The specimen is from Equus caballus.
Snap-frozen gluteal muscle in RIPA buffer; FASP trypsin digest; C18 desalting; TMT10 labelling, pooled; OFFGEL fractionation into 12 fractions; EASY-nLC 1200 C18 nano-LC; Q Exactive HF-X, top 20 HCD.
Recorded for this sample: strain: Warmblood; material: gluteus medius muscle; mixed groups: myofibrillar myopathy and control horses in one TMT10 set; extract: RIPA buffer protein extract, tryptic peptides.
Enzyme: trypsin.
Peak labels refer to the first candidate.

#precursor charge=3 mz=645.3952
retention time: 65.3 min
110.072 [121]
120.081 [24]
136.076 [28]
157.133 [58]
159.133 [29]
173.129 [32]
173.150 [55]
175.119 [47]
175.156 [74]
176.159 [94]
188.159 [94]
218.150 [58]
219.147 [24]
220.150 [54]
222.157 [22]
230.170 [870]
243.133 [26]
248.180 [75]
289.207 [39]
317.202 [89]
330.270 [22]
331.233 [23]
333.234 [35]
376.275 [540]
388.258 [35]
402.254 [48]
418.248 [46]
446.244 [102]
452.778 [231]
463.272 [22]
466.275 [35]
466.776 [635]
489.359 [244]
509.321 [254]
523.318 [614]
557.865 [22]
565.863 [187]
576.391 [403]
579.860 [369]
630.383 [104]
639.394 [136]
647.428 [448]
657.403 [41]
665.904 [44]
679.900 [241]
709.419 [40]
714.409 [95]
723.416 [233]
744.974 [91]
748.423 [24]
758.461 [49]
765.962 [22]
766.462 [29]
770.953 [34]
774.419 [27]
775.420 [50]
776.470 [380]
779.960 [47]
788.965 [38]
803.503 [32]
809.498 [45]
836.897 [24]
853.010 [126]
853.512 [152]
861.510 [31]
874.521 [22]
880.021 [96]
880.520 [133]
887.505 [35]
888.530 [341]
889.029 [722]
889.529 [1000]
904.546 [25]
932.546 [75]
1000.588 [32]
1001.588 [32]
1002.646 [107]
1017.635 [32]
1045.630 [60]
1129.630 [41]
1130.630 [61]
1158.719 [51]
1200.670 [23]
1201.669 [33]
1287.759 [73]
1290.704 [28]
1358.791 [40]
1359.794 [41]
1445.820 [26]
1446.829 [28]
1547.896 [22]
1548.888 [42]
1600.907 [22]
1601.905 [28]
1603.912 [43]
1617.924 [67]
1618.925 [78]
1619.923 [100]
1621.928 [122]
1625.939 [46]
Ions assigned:
- 376.275: y1
- 489.359: y2
- 576.391: y3
- 647.428: y4
- 776.470: y5
- 1002.646: y7
- 744.974: y9++
- 809.498: y10++
- 317.202: b1
- 446.244: b2
- 803.503: b3
- 402.254: b3++
- 932.546: b4
- 466.776: b4++
- 1045.630: b5
- 523.318: b5++
- 1158.719: b6
- 579.860: b6++
- 1287.759: b7
- 1358.791: b8
- 679.900: b8++
- 1445.820: b9
- 723.416: b9++
- 779.960: b10++
- 758.461: y5-H2O
- 714.409: b9-H2O++
- 770.953: b10-H2O++
- 289.207: a1
- 418.248: a2
- 904.546: a4
- 1017.635: a5
- 639.394: precursor-H2O+++
- 243.133: internal EL
- 230.170: intact tag
- 1359.794: b8 M+1
- 1446.829: b9 M+1
Interpretation: (tmt)-SEK(tmt)ELLEASLK(tmt) (confidence 99%)
Elemental formula: C78[13C]12H155N16[15N]3O26 | Calculated mass: 1933.1704 Da | Precursor mass error: -3.4 ppm | Explained intensity: 53% | From protein: Carboxylic ester hydrolase (LOC100050685, A0A9L0SFT5) | Protein positions: 290-300 | Taxon: Equus caballus | Neutral mass: 1933.164 Da | Order not shown by the fragments: none